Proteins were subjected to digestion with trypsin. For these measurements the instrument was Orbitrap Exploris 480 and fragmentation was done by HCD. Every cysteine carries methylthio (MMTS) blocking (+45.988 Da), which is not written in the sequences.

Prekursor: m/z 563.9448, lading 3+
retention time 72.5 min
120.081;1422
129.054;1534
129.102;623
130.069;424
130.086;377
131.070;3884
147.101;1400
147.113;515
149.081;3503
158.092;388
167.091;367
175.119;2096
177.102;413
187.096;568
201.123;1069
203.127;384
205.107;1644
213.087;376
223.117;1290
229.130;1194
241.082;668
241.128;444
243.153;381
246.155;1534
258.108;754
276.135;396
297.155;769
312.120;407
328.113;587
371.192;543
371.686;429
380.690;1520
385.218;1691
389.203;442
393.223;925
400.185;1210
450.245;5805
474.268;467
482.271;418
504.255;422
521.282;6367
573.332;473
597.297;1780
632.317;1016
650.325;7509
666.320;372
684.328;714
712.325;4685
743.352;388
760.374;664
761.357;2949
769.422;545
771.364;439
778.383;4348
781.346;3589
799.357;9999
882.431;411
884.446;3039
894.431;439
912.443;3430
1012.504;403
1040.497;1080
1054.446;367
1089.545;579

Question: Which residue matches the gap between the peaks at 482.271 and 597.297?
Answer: Spacing 115.026 -> aspartate (D), residue mass 115.027.

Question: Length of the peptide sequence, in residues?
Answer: 15 residues in total.

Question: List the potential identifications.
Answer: DLRPDDSLQEAGFAR [confident]

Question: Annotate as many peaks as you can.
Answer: 120.081 -> immonium F; 158.092 -> y1-17; 175.119 -> y1; 201.123 -> a2; 213.087 -> internal PD; 229.130 -> y2-17; 246.155 -> y2; 258.108 -> internal QE; 276.135 -> internal AGF; 328.113 -> internal PDD; 371.192 -> internal LQE; 380.690 -> y7-18^2; 385.218 -> b3; 393.223 -> y3; 400.185 -> b7^2; 450.245 -> y4; 482.271 -> b4; 504.255 -> y5-17; 521.282 -> y5; 597.297 -> b5; 632.317 -> y6-18; 650.325 -> y6; 684.328 -> a6; 712.325 -> b6; 760.374 -> y7-18; 761.357 -> y7-17; 771.364 -> a7; 778.383 -> y7; 781.346 -> b7-18; 799.357 -> b7; 884.446 -> a8; 894.431 -> b8-18; 912.443 -> b8; 1012.504 -> a9; 1040.497 -> b9

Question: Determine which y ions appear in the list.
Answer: y1, y2, y3, y4, y5, y6 and y7.

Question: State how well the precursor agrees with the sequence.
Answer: Error in ppm: +0.4 (calculated m/z 563.9445).

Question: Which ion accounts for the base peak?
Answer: What appears at m/z 799.357 is b7, namely the first 7 residues (DLRPDDS), charge 1+.